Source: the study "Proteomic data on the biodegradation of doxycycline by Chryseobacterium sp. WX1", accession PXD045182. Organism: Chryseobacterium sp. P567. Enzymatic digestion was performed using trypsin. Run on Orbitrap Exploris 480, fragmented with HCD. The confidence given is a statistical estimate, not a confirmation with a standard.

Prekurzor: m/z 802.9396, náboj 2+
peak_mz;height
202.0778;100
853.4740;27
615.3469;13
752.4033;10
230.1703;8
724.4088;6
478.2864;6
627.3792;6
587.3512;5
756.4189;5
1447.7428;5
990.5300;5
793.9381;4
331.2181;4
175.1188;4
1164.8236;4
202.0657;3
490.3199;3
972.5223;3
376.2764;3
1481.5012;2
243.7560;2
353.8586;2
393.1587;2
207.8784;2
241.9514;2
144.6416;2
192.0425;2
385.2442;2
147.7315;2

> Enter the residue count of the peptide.
9 residues.

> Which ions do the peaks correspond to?
intact tag 230.1703; b1 331.2181; y1 376.2764; b2 478.2864; y2 490.3199; a3 587.3512; b3 615.3469; y3 627.3792; a4 724.4088; b4 752.4033; y4 756.4189; parent-H2O++ 793.9381; y5 853.4740; y6-H2O 972.5223; y6 990.5300

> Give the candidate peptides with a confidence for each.
(+229.16)-TFHHPEHNK(+229.16) (prob. 99%)

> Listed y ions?
y1, y2, y3, y4, y5 and y6.

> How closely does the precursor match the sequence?
Computed m/z 802.9385, giving +1.3 ppm error.

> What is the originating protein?
Metal-dependent hydrolase (EG352_02890, A0AAD0YSV0, Chryseobacterium indologenes), residues 139 to 147 (other genes whose proteins hold it: 2).